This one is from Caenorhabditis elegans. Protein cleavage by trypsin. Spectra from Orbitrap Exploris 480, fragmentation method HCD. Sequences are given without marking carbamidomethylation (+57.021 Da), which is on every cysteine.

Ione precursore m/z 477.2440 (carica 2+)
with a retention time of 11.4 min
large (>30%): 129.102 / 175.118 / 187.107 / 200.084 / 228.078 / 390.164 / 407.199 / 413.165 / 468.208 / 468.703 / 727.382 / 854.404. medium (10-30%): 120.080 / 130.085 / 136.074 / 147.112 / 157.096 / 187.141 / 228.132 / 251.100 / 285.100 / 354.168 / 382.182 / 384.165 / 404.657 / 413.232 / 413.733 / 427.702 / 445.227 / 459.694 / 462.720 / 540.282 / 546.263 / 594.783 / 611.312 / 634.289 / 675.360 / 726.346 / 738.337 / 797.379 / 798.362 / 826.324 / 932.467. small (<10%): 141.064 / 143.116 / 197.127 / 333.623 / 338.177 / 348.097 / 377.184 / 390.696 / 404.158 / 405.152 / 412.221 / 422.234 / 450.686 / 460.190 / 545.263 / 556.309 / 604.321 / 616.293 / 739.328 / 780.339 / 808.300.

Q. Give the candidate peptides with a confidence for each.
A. VGADADLHR
Confidence: 0.98
Competing matches: none in contention

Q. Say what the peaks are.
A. 129.102 a2, 157.096 b2, 175.118 y1, 228.132 b3, 427.702 y8++, 540.282 y4, 611.312 y5, 726.346 y6, 797.379 y7, 854.404 y8

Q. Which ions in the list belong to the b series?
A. b2 and b3.

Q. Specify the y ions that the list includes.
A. y1, y4, y5, y6, y7 and y8.

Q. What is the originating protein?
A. Monensin-resistant homolog 2 (mon-2, Q19338), residues 563 to 571.

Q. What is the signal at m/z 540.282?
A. Peak at m/z 540.282, assigned y4: the last 4 residues (DLHR), charge 1+.